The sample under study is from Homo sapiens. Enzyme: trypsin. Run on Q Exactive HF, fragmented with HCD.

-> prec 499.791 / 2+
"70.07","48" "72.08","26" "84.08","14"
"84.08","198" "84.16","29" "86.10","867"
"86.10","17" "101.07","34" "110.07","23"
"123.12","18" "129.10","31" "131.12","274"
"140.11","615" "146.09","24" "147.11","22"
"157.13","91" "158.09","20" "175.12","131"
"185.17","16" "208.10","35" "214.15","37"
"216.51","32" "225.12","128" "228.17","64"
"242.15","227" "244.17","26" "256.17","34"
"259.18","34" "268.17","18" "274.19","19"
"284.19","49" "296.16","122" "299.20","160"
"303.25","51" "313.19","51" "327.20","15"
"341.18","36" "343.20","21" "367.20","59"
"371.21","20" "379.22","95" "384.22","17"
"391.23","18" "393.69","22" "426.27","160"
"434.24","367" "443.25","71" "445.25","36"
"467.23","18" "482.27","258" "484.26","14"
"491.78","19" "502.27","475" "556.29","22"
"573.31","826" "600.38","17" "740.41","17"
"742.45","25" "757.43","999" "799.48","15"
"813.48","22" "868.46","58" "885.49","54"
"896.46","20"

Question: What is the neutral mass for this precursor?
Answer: The m/z less the proton mass (1.00728), all multiplied by 2, is 997.567 Da.

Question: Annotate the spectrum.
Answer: 175.12 y1 +R, 274.19 y2 +V, 445.25 y4 +GN, 502.27 y5 +G, 573.31 y6 +A, 757.43 y7 +K(+56.03), 379.22 y7(2+), 885.49 y8 +Q, 443.25 y8(2+), 242.15 b2 +IQ, 426.27 b3 +K(+56.03), 158.09 y1-NH3, 371.21 y3-NH3, 556.29 y6-NH3, 740.41 y7-NH3, 868.46 y8-NH3, 225.12 b2-NH3, 214.15 a2, 228.17 int K(+56.03)A-CO, 256.17 int K(+56.03)A, 313.19 int QK(+56.03), 384.22 int QK(+56.03)A, 72.08 immonium V, 86.10 immonium L/I, 101.07 immonium Q

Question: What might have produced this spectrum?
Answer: IQK(+56.03)AGGNVR, high

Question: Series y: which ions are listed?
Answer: y1, y2, y4, y5, y6, y7 and y8.